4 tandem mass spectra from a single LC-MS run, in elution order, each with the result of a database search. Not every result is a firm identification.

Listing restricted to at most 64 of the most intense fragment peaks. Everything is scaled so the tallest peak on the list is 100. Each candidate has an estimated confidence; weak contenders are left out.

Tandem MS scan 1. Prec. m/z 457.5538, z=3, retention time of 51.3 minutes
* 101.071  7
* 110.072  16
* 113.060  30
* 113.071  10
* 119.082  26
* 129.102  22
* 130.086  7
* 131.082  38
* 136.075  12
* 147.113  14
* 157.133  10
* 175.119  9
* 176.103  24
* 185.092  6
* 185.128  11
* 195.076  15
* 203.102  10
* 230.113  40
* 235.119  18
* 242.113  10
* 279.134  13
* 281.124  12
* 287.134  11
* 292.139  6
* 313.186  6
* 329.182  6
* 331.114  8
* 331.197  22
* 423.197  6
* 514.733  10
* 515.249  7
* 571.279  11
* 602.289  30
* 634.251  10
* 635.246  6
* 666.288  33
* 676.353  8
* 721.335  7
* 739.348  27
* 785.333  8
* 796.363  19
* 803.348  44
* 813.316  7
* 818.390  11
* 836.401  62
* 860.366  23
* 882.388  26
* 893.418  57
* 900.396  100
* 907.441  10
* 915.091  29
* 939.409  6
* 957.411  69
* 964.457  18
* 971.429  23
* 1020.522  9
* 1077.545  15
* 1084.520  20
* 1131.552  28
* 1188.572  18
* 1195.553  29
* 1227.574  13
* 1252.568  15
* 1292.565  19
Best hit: TQLAPH(+57.02)SEQM(+15.99)R (about even, 40%); alternatively (+57.02)-TQLAPHSEQM(+15.99)R (less likely, 20%); alternatively another sequence or form (about even, 40%)
Annotated peaks for the leading candidate: [(175.12, "y1"), (666.29, "y5"), (860.37, "y6"), (957.41, "y7"), (514.73, "y8 2+"), (571.28, "y9 2+"), (230.11, "b2"), (281.12, "y4-H2O 2+"), (602.29, "y5-CH4SO"), (893.42, "y7-CH4SO"), (939.41, "y7-H2O"), (964.46, "y8-CH4SO"), (1077.55, "y9-CH4SO"), (1252.57, "y10-NH3"), (101.07, "immonium Q"), (110.07, "immonium H")]

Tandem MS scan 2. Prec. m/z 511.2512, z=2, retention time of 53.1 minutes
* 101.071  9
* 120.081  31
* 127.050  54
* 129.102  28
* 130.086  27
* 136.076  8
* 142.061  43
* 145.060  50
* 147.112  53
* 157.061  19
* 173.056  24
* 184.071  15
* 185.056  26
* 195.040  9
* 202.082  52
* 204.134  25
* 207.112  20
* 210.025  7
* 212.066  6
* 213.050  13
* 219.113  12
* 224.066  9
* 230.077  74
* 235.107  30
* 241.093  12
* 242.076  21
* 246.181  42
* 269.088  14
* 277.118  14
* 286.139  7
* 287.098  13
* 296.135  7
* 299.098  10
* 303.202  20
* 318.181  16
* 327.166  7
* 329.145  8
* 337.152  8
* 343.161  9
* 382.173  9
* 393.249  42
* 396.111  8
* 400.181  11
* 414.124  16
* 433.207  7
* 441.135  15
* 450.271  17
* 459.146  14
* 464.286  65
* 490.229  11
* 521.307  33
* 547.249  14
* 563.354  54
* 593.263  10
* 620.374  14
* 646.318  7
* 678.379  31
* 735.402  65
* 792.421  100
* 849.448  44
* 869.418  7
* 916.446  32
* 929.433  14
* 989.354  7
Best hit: (+57.02)-DGGGDVAFVK (more likely than not, 75%); alternatively D(+57.02)GGGDVAFVK (less likely, 15%)
Annotated peaks for the leading candidate: [(147.11, "y1"), (246.18, "y2"), (393.25, "y3"), (464.29, "y4"), (563.35, "y5"), (678.38, "y6"), (735.40, "y7"), (792.42, "y8"), (849.45, "y9"), (173.06, "b1"), (230.08, "b2"), (287.10, "b3"), (459.15, "b5"), (129.10, "y1-H2O"), (130.09, "y1-NH3"), (212.07, "b2-H2O"), (269.09, "b3-H2O"), (441.14, "b5-H2O"), (145.06, "a1"), (202.08, "a2"), (219.11, "internal-AF"), (286.14, "internal-DVA"), (318.18, "internal-VAF"), (329.15, "internal-GGDV"), (343.16, "internal-GDVA"), (433.21, "internal-DVAF"), (120.08, "immonium F")]

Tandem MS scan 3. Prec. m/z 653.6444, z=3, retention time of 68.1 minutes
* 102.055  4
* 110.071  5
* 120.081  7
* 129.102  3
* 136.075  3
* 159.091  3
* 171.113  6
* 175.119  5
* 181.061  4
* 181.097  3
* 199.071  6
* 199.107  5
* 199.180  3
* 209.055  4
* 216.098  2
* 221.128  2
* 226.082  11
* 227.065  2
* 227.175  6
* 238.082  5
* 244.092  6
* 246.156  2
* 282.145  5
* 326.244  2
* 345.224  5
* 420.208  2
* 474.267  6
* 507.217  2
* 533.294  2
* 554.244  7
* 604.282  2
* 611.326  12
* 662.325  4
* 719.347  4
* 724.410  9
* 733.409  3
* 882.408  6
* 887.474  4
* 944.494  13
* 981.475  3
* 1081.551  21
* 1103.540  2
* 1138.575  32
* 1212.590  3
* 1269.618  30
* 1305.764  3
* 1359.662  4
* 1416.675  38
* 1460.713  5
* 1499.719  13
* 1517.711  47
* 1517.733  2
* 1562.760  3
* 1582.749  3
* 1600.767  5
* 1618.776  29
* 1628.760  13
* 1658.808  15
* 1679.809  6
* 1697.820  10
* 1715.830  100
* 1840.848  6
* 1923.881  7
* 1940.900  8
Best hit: ENPTTFMGH(+57.02)YLHEVAR (more likely than not, 70%); alternatively another sequence or form (less likely, 30%)
Annotated peaks: [(175.12, "y1"), (246.16, "y2"), (345.22, "y3"), (474.27, "y4"), (611.33, "y5"), (724.41, "y6"), (887.47, "y7"), (1081.55, "y8"), (1138.58, "y9"), (1269.62, "y10"), (1416.68, "y11"), (1517.73, "y12"), (1618.78, "y13"), (1715.83, "y14"), (244.09, "b2"), (1499.72, "y12-H2O"), (1600.77, "y13-H2O"), (1697.82, "y14-H2O"), (226.08, "b2-H2O"), (227.07, "b2-NH3"), (102.06, "a1"), (216.10, "a2"), (171.11, "internal-VA"), (181.10, "internal-PT-H2O"), (199.11, "internal-PT"), (110.07, "immonium H"), (120.08, "immonium F"), (136.08, "immonium Y")]

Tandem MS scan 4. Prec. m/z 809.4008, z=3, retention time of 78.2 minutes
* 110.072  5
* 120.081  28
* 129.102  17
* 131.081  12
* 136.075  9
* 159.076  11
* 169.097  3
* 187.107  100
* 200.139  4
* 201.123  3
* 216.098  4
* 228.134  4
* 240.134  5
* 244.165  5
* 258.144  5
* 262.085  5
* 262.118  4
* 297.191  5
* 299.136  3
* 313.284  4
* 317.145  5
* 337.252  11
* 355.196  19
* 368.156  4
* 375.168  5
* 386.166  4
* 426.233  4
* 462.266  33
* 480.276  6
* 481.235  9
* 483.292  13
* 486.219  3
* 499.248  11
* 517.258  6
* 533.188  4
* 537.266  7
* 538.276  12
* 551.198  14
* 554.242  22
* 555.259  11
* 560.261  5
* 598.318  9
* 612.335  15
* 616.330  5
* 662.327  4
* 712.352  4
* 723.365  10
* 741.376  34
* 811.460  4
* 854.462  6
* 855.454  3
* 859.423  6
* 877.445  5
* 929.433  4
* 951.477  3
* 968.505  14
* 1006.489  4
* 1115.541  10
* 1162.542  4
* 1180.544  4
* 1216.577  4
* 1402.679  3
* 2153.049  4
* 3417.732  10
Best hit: SAGTSLVNFFSSLM(+15.99)NLEEKPAPA (almost certain, 99%)
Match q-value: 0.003
Annotated peaks: [(187.11, "y2"), (258.14, "y3"), (355.20, "y4"), (483.29, "y5"), (612.34, "y6"), (741.38, "y7"), (854.46, "y8"), (968.51, "y9"), (1115.54, "y10"), (1402.68, "y13"), (159.08, "b2"), (216.10, "b3"), (317.15, "b4"), (517.26, "b6"), (616.33, "b7"), (877.45, "b9"), (169.10, "y2-H2O"), (240.13, "y3-H2O"), (723.37, "y7-H2O"), (951.48, "y9-NH3"), (299.14, "b4-H2O"), (386.17, "b5-H2O"), (499.25, "b6-H2O"), (598.32, "b7-H2O"), (859.42, "b9-H2O"), (1006.49, "b10-H2O"), (131.08, "a2"), (200.14, "internal-NL-CO"), (201.12, "internal-SL"), (228.13, "internal-NL"), (262.09, "internal-M(+15.99)N"), (262.12, "internal-NF"), (297.19, "internal-KPA"), (375.17, "internal-LM(+15.99)N"), (426.23, "internal-EKPA"), (486.22, "internal-NLEE"), (120.08, "immonium F")]

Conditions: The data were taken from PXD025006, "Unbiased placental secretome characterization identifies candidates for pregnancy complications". Organism of origin: Mus musculus. Proteins were proteolysed with trypsin. Which instrument? Q Exactive.